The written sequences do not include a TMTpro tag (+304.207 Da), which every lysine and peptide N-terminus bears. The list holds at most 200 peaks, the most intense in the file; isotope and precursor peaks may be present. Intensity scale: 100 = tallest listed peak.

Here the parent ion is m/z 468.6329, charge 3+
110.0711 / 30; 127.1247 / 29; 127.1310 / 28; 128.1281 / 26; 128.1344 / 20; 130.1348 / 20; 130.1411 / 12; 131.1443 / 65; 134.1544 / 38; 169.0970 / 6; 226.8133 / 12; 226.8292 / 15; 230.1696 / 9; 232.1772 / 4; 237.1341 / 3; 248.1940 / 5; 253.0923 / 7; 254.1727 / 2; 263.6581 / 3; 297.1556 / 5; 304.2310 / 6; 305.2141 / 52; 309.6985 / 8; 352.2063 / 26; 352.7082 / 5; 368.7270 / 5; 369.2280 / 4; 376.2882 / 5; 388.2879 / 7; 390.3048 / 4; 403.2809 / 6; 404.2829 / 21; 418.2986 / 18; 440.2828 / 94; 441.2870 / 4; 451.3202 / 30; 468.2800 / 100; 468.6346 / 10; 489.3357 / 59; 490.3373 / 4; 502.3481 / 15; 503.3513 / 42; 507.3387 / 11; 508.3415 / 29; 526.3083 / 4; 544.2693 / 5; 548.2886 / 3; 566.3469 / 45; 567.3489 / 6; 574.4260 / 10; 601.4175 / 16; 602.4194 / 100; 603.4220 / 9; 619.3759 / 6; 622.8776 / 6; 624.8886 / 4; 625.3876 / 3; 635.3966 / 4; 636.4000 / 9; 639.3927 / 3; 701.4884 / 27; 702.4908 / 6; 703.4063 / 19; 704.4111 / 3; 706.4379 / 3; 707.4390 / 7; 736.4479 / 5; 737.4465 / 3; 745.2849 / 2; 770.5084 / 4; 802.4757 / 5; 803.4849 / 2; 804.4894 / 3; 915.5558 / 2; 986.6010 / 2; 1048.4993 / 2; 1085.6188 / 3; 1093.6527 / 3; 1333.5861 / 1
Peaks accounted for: 110.0711: Imm-H, 127.1247: tag reporter, 127.1310: tag reporter, 128.1281: tag reporter, 128.1344: tag reporter, 130.1348: tag reporter, 130.1411: tag reporter, 131.1443: tag reporter, 134.1544: tag reporter, 237.1341: int VH, 253.0923: int HD, 305.2141: cleaved tag, 352.2063: y3++, 352.7082: y3++ isotope, 390.3048: a1, 418.2986: b1, 451.3202: y1, 468.6346: parent+++, 489.3357: b2, 490.3373: b2 isotope, 566.3469: y2, 567.3489: y2 isotope, 574.4260: a3, 602.4194: b3, 603.4220: b3 isotope, 701.4884: b4, 702.4908: b4 isotope, 703.4063: y3, 704.4111: y3 isotope, 802.4757: y4, 803.4849: y4 isotope, 915.5558: y5, 986.6010: y6
Plausible peptides:
1) IAIVHDK (secure, 99%)
PTMs: only the fixed ones; Molecular formula: C52[13C]14H112N12[15N]4O16; Calculated mass: 1402.8793 Da; Error: -1.7 ppm; Share of listed intensity explained: 58%; Bonds covered: 6 of 6; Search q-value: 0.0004; Observed mass: 1402.877 Da; Order taken from the database: none
Probable second peptide in the scan: VVVPAQGK, 3+, precursor 469.31. Ions: 503.3513: b2, 508.3415: y2, 636.4000: y3, 707.4390: y4, 770.5084: b5, 804.4894: y5

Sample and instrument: Digestion of the proteins employed trypsin. MS/MS acquired on Orbitrap Fusion Lumos.